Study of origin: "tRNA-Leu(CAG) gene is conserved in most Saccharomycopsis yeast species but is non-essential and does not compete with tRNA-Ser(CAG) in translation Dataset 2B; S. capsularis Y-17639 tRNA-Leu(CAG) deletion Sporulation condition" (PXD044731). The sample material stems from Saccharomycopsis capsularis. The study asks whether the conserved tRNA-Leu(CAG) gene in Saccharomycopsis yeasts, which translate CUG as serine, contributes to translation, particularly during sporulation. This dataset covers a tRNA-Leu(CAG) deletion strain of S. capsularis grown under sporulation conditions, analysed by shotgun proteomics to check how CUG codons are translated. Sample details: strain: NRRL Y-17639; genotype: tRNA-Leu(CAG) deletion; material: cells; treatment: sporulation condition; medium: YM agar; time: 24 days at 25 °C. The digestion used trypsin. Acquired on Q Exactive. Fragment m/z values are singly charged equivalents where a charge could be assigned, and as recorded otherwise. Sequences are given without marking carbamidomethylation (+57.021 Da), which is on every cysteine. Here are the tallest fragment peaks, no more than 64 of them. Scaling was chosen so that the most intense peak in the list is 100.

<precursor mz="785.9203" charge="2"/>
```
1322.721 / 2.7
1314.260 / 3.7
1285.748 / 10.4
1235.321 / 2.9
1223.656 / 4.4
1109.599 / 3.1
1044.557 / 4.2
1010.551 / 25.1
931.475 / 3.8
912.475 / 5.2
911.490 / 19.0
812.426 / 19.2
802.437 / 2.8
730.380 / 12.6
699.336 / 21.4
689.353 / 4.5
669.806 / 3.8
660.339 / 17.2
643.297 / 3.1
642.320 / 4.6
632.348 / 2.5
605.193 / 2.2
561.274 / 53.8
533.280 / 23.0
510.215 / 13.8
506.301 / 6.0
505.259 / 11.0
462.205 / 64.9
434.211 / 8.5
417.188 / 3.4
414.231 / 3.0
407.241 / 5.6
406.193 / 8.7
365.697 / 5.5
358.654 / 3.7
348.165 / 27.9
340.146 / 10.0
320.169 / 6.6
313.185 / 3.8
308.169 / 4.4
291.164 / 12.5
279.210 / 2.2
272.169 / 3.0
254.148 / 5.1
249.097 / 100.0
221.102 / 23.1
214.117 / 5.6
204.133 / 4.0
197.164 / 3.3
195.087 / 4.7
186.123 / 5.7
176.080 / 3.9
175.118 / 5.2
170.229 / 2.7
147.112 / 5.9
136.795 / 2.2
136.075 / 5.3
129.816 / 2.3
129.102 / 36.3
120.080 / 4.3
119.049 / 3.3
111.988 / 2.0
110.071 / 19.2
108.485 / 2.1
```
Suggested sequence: [Gln->pyro-Glu]-QHVNVVVIGHVDSGK - 99%
Calculated monoisotopic mass: 1569.8263 Da
Precursor error: -0.2 ppm
Share of listed intensity explained: 79%
Cleavages seen: 13 of 14
From protein: Elongation factor 1-alpha (DASC09_009800, A0AAV5QFD5)
Identified fragments:
ion	m/z
imm H	110.071
y1-H2O	129.102
y1	147.112
y2-H2O	186.123
GH internal	195.087
y2	204.133
VN internal	214.117
a2	221.102
b2	249.097
y3	291.164
IGH internal	308.169
VNV internal	313.185
a3	320.169
b3	348.165
y4	406.193
VIGH internal	407.241
a4	434.211
b4	462.205
y5	505.259
a5	533.280
b5	561.274
a6	632.348
y6	642.320
b6	660.339
y7	699.336
y8	812.426
y9	911.490
b9-NH3	912.475
y10	1010.551
y12	1223.656
y13	1322.721